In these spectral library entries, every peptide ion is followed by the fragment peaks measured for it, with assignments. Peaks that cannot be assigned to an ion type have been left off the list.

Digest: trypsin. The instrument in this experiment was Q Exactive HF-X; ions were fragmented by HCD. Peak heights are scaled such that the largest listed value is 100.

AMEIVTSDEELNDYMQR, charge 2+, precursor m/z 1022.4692
(136.077 13) Y immonium
(175.093 21) a2
(175.121 12) y1
(185.167 3) IV-CO internal
(201.126 4) VT internal
(203.087 40) b2
(213.163 3) IV internal
(215.142 7) EI-CO internal
(243.137 12) EI internal
(261.093 8) ME internal
(303.181 13) y2
(332.132 100) b3
(342.206 5) EIV internal
(374.178 9) MEI internal
(417.222 16) a4
(434.224 13) y3
(445.217 51) b4
(473.251 4) MEIV internal
(516.290 9) a5
(544.286 14) b5
(597.289 25) y4
(627.319 5) b6-H2O
(645.339 7) b6
(712.316 11) y5
(826.359 24) y6
(939.448 18) y7
(1068.490 16) y8
(1197.536 16) y9
(1312.566 23) y10
(1381.588 3) y11-H2O
(1399.598 37) y11
(1482.641 4) y12-H2O
(1483.631 6) y12-NH3
(1500.647 69) y12
(1599.715 27) y13
(1712.791 3) y14
Assignment confidence: 0.99

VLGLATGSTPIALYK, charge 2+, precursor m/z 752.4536
(129.104 10) y1-H2O
(130.088 10) y1-NH3
(136.078 9) Y immonium
(143.120 13) LG-CO internal
(147.115 13) y1
(171.115 18) LG internal
(185.167 82) a2
(213.163 63) b2
(242.153 19) GLA internal
(270.185 100) b3
(284.200 16) LGL internal
(310.180 23) y2
(355.236 14) LGLA internal
(355.275 35) a4
(383.273 13) b4
(395.272 6) PIAL internal
(423.266 11) y3
(426.313 13) a5
(454.311 8) b5
(494.303 18) y4
(537.348 6) b6-H2O
(552.316 9) y11-H2O^2
(637.374 9) y13-H2O^2
(693.916 5) y14-H2O^2
(704.444 35) y6
(805.492 13) y7
(892.525 16) y8
(949.548 56) y9
(1050.597 73) y10
(1103.625 11) y11-H2O
(1121.634 67) y11
(1234.725 5) y12
(1291.740 30) y13
Assignment confidence: 0.99

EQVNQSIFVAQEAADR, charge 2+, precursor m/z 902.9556
(175.121 21) y1
(240.101 43) b2-H2O
(258.112 56) b2
(339.171 23) b3-H2O
(342.182 11) QVN internal
(357.181 13) b3
(360.233 25) IFV internal
(361.187 15) y3
(432.226 20) y4
(453.215 14) b4-H2O
(470.241 8) QVNQ internal
(561.269 15) y5
(581.275 23) b5-H2O
(599.290 9) b5
(668.307 11) b6-H2O
(689.327 20) y6
(760.368 70) y7
(859.437 42) y8
(1006.508 100) y9
(1119.595 36) y10
(1206.625 58) y11
(1334.685 17) y12
(1448.731 32) y13
(1547.797 11) y14
Assignment confidence: 0.99